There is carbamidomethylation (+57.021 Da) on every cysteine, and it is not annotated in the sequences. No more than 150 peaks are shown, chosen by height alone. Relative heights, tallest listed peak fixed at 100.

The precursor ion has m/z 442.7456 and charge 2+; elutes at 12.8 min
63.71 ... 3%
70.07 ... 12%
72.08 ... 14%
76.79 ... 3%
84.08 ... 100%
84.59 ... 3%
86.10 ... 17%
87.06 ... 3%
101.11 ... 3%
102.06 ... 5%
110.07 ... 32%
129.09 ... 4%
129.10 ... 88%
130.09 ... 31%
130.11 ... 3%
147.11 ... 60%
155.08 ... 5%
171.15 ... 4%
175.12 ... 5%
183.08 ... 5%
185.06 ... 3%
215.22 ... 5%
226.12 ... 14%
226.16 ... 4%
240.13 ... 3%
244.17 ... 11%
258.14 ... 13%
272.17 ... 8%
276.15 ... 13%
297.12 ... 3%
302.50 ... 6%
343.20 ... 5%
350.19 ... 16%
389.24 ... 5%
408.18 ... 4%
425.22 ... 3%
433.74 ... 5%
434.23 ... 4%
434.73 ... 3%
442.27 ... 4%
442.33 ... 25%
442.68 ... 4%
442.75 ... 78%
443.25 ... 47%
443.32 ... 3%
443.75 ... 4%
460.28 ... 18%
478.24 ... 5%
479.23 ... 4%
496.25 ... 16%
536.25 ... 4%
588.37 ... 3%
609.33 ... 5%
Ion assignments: imm. K-17 at 84.08 | imm. L/I at 86.10 | imm. N at 87.06 | imm. K at 101.11 | imm. E at 102.06 | y1-18 at 129.10 | y1-17 at 130.09 | y1-18 13C at 130.11 | y1 at 147.11 | a2 at 155.08 | b2 at 183.08 | y2-18 at 258.14 | y2 at 276.15 | b3 at 297.12 | y6-17^2 at 343.20 | y3 at 389.24 | b4-17 at 408.18 | b4 at 425.22 | precursor-18^2 at 433.74 | precursor-18^2 13C at 434.23 | y4-18 at 442.27 | precursor^2 at 442.75 | precursor^2 13C at 443.25 | precursor^2 13C2 at 443.75 | y4 at 460.28 | b5-18 at 478.24 | b5 at 496.25 | y5 at 588.37 | b6 at 609.33
Candidate: [Gln->pyro-Glu]-QANKALEK
Est. probability: 0.99
Not ruled out: none in contention
Modifications: cyclisation to pyroglutamate on the N-terminus | Elemental formula: C38H65N11O13 | Error: +0.4 ppm | Bond coverage: 6 of 7 | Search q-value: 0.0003 | Source protein: Histidine-rich glycoprotein (HRG, P04196) | Protein positions: 157-164 | Residues whose order the peaks leave open: Q1-A2

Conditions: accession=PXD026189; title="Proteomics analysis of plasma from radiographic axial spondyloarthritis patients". Organism(s): Homo sapiens. Sample conditions: material: depleted plasma; time: baseline; treatment: none (pre-treatment); clinical group: axial spondyloarthritis, non-responder. The peptides result from digestion with trypsin. Measurements were performed with Q Exactive HF as the instrument.